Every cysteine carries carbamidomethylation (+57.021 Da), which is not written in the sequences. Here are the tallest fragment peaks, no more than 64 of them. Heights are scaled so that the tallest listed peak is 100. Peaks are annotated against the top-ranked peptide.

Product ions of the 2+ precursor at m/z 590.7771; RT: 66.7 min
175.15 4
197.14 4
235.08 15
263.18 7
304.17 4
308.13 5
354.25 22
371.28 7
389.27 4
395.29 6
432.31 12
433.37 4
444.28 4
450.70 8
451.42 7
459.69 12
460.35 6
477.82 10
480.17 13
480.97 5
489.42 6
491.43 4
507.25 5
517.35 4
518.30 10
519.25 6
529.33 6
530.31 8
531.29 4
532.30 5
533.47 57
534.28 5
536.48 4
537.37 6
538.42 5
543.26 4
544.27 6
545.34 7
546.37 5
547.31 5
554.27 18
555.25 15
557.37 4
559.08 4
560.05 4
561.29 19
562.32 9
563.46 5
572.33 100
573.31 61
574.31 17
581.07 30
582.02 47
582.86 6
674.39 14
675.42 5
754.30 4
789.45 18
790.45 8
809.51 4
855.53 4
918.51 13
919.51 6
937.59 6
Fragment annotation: y_1 175.15, y_2 304.17, y_3 432.31, y_4 561.29, y_5 674.39, y_6 789.45, y_6++ 395.29, y_7 918.51, y_7++ 459.69, y_8++ 533.47, b_2 263.18, b_4 507.25, y_4-H2O 543.26, y_4-NH3 544.27, a_2 235.08, p-H2O++ 582.02, y_3 13C 433.37, y_4 13C 562.32, y_5 13C 675.42, y_6 13C 790.45, y_7 13C 919.51
Best match: N[+0.9840]FEDLEKER
P(correct): 99%
Molecular formula: C50H77N13O20
Explained intensity: 37%
Backbone bonds with an ion: 8 of 8
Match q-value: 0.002
Source protein: Nexilin (NEXN, Q0ZGT2)
Residues: 188-196
Residues whose order the peaks leave open: none

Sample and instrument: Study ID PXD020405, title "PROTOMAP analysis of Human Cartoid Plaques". Biological source: Homo sapiens. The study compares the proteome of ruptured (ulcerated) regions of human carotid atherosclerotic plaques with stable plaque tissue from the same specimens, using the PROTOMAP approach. Sample details: material: carotid atherosclerotic plaque tissue; clinical group: carotid atherosclerosis; method: SDS-PAGE in-gel tryptic digest, label-free LC-MS/MS; fraction: gel band 6. The protease used was trypsin. Tandem mass spectra were obtained by CID. MS2 resolution: low (0.5 m/z tolerance).